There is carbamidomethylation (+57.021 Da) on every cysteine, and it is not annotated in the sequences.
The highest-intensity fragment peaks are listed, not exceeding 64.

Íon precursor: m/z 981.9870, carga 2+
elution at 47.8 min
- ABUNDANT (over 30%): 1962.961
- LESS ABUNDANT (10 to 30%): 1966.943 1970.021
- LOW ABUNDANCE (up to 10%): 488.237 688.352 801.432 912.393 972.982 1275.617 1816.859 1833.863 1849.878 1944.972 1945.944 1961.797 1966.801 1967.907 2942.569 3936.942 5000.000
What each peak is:
y4+	488.237
y6+ +SL	688.352
y7+ +L	801.432
y16+	1849.878
b8+	912.393
b11+ +HIL	1275.617
b16+	1816.859
parent-H2O++	972.982
parent+	1962.961
ID: INMEDAHTHILSLPEDK 0.90
Modifications: none | Theoretical neutral mass: 1961.9517 Da | Error: +4.0 ppm | Share of listed intensity explained: 63% | Bond coverage: 6 of 16

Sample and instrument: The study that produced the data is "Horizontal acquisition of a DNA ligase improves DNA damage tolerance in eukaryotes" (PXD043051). This one is from Adineta vaga. Sample details: material: whole animal soluble protein extract. Protein cleavage by trypsin. The measurements were made on timsTOF Pro.